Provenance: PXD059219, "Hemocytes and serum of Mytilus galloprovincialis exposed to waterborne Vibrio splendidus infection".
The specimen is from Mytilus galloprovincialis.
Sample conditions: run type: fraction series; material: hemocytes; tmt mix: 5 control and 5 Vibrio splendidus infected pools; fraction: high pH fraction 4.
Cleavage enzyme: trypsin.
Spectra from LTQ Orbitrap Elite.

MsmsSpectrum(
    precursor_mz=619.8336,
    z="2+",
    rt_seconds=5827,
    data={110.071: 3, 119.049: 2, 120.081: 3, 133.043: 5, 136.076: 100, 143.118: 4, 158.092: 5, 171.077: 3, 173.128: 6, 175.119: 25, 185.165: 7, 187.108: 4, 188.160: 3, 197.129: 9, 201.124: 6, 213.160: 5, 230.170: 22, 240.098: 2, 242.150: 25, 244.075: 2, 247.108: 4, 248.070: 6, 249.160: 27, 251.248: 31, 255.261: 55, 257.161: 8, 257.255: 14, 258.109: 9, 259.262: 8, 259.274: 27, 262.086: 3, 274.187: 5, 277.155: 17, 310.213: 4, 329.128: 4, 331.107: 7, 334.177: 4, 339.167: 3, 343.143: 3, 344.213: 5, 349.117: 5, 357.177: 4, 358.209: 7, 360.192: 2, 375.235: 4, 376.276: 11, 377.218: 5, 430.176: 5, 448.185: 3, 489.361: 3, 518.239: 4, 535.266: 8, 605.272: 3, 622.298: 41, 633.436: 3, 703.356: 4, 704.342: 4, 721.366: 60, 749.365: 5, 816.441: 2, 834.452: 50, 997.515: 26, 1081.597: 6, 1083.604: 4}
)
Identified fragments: 175.119 y1 +R, 274.187 y2 +V, 375.235 y3 +T, 535.266 y4 +C[+57.0215], 622.298 y5 +S, 721.366 y6 +V, 834.452 y7 +L, 997.515 y8 +Y, 242.150 b3 +AGL, 158.092 y1-NH3, 257.161 y2-NH3, 358.209 y3-NH3, 518.239 y4-NH3, 605.272 y5-NH3, 703.356 y6-H2O, 704.342 y6-NH3, 816.441 y7-H2O, 173.128 TV-CO internal, 185.165 LV-CO internal, 187.108 VS internal, 201.124 TV internal, 213.160 LV internal, 244.075 C[+57.0215]T-H2O internal, 248.070 SC[+57.0215] internal, 249.160 LY-CO internal, 262.086 C[+57.0215]T internal, 277.155 LY internal, 331.107 SC[+57.0215]T-H2O internal, 334.177 GLY internal, 349.117 SC[+57.0215]T internal, 448.185 VSC[+57.0215]T internal, 133.043 immonium C(cam), 136.076 immonium Y
Suggested sequence: AGLYLVSC[+57.0215]TVR
Estimated probability: 99%
Precursor mass error: +3.0 ppm; Backbone bonds with an ion: 8 of 10; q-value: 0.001; Precursor neutral mass: 1237.653 Da